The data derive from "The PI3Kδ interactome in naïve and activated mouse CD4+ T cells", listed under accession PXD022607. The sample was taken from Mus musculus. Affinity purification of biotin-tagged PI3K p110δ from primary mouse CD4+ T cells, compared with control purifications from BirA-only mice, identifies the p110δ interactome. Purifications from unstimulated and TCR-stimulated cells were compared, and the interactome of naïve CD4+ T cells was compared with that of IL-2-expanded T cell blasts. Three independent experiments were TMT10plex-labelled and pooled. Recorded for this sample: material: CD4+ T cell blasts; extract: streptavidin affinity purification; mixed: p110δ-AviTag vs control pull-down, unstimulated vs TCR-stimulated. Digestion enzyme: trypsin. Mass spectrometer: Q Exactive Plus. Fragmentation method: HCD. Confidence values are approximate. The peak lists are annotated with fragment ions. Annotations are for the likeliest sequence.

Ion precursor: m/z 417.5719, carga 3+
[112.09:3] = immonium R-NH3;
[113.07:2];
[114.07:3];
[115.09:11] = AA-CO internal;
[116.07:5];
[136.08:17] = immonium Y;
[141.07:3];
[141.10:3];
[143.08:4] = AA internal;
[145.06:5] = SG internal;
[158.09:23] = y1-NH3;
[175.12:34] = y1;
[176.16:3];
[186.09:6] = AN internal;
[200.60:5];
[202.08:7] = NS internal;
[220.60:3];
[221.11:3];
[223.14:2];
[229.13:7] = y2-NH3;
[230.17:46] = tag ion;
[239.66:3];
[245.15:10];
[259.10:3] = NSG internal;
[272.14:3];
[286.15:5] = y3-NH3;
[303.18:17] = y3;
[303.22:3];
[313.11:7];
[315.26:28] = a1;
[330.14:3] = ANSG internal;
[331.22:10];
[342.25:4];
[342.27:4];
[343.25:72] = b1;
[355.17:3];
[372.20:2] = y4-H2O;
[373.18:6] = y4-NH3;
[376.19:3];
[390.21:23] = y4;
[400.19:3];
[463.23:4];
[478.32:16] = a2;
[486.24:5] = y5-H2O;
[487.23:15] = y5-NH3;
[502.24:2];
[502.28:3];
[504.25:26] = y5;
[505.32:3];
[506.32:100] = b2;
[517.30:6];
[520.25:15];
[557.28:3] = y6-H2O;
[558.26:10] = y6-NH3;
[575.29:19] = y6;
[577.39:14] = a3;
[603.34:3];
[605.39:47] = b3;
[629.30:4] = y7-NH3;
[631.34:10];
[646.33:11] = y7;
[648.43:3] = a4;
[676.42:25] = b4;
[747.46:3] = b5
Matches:
1. (tmt)-IYVAANSGAR	near certain, 99%
Molecular formula: C52[13C]4H92N15[15N]O16
Matched intensity: 83%
Backbone bonds with an ion: 8 of 9
Protein's organism: Mus musculus
Observed mass: 1249.694 Da
Order not fixed by the main ion series: G8-A9